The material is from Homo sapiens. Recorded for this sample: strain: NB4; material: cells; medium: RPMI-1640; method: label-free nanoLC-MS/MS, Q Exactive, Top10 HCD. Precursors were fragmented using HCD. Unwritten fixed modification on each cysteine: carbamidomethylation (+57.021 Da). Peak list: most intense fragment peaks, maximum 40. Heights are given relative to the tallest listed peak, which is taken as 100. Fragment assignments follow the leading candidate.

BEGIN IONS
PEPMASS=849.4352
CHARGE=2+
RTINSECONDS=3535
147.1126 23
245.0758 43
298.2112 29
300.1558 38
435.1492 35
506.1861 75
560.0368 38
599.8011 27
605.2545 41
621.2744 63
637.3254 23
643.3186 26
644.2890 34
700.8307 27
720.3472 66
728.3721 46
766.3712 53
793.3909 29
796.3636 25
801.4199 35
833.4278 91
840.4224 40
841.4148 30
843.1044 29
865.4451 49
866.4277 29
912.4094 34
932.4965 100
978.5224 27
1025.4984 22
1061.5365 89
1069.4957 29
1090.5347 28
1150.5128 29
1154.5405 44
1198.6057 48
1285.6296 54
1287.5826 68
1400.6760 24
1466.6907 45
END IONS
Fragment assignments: 932.4965 (y9); 833.4278 (y8); 1061.5365 (y10); 720.3472 (y7); 621.2744 (y6); 1285.6296 (y12); 766.3712 (b7); 865.4451 (b8); 1198.6057 (y11); 728.3721 (y14^2); 840.4224 (precursor-H2O^2); 300.1558 (b3); 599.8011 (y11^2); 978.5224 (b9); 643.3186 (y12^2); 637.3254 (b6)
Top hit: IEGLSHEVIVSAACGR
Estimated confidence: high
PTMs: only the fixed ones | Monoisotopic mass: 1696.8567 Da | Matched intensity: 50% | Protein match: Protein RCC2 (RCC2, Q9P258) | Observed mass: 1696.856 Da | Order not shown by the fragments: I1-E2, S11-R16